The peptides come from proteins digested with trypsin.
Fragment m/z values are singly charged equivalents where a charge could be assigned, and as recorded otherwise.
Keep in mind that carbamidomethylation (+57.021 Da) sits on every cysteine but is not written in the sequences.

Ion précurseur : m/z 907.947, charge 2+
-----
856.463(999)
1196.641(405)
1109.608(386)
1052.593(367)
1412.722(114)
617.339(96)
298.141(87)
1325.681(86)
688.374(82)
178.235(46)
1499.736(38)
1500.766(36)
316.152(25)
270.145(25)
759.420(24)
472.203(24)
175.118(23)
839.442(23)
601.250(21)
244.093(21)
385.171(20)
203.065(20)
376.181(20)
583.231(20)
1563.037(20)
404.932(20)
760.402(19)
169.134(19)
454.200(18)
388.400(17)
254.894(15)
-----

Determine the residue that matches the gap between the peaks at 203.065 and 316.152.
The match is leucine or isoleucine (L/I): gap 113.087, residue mass 113.084.

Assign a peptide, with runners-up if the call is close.
- DSLSSESGPVPAAGGSLQR | near certain, 99%

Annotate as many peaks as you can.
y9+ (856.463), y13+ (1196.641), y12+ (1109.608), y11+ (1052.593), y15+ (1412.722), y6+ (617.339), b3-H2O+ (298.141), y14+ (1325.681), y7+ (688.374), y16+ (1499.736), b3+ (316.152), y8+ (759.420), b5-H2O+ (472.203), y1+ (175.118), y9-NH3+ (839.442), b6-H2O+ (601.250), b4-H2O+ (385.171), b2+ (203.065)